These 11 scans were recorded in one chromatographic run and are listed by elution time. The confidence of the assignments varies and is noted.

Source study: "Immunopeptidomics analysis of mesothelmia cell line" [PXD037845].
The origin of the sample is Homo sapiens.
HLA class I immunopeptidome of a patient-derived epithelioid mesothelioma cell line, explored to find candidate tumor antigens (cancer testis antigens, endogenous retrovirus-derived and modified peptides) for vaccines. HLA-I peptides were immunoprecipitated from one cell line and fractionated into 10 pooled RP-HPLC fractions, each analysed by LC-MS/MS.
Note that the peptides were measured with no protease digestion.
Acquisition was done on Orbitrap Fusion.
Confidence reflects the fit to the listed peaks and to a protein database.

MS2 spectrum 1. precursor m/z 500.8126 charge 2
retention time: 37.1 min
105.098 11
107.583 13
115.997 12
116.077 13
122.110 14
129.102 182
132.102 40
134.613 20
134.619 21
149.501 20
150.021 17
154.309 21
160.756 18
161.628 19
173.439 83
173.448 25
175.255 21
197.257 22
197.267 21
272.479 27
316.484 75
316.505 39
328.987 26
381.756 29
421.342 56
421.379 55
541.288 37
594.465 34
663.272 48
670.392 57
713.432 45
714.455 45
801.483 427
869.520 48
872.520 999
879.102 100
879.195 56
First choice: KASAELLRL 70% / KASLRELAL 30%
Different peptides fit this precursor.
Labelled peaks (first sequence): 132.102 (y1); 714.455 (y6); 801.483 (y7); 869.520 (b8); 872.520 (y8)

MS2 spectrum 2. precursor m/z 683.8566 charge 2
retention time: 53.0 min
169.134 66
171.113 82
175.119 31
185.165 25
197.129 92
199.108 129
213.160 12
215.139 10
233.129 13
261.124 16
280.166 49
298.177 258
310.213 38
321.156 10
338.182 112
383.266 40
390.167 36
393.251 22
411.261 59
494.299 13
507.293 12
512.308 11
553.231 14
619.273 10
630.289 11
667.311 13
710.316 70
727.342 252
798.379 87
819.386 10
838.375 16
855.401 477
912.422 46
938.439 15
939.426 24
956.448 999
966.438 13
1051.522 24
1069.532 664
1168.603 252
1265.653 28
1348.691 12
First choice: SLPITNSFTKMQ 85% / SPLITNSFTKMQ 5%
These differ by one swap of neighbours.
Calculated mass: 1365.6962 Da
Error: +1.8 ppm
Bonds covered: 3 of 11
Taxon: Homo sapiens
Labelled peaks (first sequence): 197.129 (int IT-H2O); 215.139 (int IT); 280.166 (b3-H2O); 298.177 (b3); 383.266 (a4); 393.251 (b4-H2O); 411.261 (b4); 494.299 (b5-H2O); 512.308 (b5); 838.375 (y7-NH3); 855.401 (y7); 938.439 (y8-H2O); 939.426 (y8-NH3); 956.448 (y8); 1051.522 (y9-H2O); 1069.532 (y9)

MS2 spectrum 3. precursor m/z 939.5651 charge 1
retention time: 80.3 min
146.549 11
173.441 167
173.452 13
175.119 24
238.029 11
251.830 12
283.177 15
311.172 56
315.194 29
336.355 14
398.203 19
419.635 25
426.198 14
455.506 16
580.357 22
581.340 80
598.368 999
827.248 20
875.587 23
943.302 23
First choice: VELPAAALR 90%
Calculated mass: 938.5549 Da
Error: +3.1 ppm
Bonds covered: 3 of 8
Taxon: Homo sapiens
Labelled peaks: 175.119 (y1); 311.172 (int PAAA); 581.340 (b6); 598.368 (y6)

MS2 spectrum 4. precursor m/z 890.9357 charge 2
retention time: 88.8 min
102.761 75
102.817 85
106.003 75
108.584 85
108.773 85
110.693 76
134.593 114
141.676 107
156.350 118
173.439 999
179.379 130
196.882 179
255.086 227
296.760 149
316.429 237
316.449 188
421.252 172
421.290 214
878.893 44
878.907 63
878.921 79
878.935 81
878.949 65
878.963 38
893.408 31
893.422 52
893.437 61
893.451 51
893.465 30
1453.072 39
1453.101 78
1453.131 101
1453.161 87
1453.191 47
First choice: no confident match

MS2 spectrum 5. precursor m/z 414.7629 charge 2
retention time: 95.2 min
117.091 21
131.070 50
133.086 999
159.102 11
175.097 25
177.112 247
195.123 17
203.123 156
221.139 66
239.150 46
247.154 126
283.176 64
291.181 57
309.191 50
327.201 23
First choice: no reliable match

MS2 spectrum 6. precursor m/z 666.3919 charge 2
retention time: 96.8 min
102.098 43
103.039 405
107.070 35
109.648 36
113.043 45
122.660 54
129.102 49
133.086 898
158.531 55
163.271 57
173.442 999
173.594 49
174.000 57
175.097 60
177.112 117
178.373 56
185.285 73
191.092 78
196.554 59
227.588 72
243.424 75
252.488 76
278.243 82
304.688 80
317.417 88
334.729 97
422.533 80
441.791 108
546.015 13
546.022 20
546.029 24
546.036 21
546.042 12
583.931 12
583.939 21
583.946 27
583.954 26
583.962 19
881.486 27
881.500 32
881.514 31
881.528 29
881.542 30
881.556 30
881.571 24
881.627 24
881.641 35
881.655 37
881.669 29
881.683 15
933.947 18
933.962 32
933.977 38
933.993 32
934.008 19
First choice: unassigned

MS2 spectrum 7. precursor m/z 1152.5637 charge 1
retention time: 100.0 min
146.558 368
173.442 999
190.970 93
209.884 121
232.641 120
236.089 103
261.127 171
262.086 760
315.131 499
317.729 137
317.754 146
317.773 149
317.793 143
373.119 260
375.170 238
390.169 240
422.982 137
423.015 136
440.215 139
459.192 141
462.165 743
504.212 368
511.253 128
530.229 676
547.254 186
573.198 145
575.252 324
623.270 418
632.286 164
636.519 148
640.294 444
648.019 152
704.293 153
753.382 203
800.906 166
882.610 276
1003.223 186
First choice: AENM[Oxidation]LEILGF 90%
Calculated mass: 1151.5533 Da
Error: +2.7 ppm
Bonds covered: 4 of 9
Taxon: Homo sapiens
Labelled peaks: 315.131 (b3); 462.165 (b4); 511.253 (b5-CH4SO); 547.254 (a5); 575.252 (b5); 640.294 (b6-CH4SO); 704.293 (b6); 753.382 (b7-CH4SO)

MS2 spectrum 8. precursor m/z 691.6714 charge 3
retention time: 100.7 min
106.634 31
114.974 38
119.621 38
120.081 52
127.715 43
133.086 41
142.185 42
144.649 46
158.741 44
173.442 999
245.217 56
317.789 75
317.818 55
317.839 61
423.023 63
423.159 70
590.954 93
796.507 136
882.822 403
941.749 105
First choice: unknown

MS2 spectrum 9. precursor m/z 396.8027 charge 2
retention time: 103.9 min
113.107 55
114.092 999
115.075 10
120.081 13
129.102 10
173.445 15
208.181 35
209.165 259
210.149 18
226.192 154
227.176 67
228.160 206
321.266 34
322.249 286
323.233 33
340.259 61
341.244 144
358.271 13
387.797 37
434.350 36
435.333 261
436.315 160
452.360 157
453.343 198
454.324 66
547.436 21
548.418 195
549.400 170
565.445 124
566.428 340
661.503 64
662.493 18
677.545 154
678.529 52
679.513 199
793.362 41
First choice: unknown

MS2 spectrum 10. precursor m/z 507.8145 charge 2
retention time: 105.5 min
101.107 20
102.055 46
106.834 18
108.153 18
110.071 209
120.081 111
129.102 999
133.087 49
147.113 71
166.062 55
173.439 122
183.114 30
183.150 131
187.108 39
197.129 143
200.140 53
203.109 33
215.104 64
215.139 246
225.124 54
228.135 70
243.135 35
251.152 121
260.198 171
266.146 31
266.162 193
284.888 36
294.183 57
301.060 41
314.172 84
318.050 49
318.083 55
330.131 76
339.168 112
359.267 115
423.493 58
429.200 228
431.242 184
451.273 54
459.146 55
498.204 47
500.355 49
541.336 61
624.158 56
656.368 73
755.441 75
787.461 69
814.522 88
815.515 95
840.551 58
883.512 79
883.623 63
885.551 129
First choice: KVVDVDVKL 90%
Calculated mass: 1013.6121 Da
Error: +2.3 ppm
Bonds covered: 4 of 8
Taxon: Homo sapiens
Labelled peaks: 101.107 (a1); 260.198 (y2); 359.267 (y3); 541.336 (b5); 656.368 (b6); 755.441 (b7); 787.461 (y7)

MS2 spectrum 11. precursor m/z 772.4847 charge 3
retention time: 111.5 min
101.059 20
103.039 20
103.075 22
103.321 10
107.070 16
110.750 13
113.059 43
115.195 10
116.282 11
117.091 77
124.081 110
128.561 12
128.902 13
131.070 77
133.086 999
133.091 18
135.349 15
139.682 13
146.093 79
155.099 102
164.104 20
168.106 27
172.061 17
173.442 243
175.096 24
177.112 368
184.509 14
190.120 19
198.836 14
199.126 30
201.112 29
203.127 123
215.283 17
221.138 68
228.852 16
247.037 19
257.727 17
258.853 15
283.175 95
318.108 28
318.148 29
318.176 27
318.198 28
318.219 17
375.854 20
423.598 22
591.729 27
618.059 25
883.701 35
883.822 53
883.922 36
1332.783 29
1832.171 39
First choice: unknown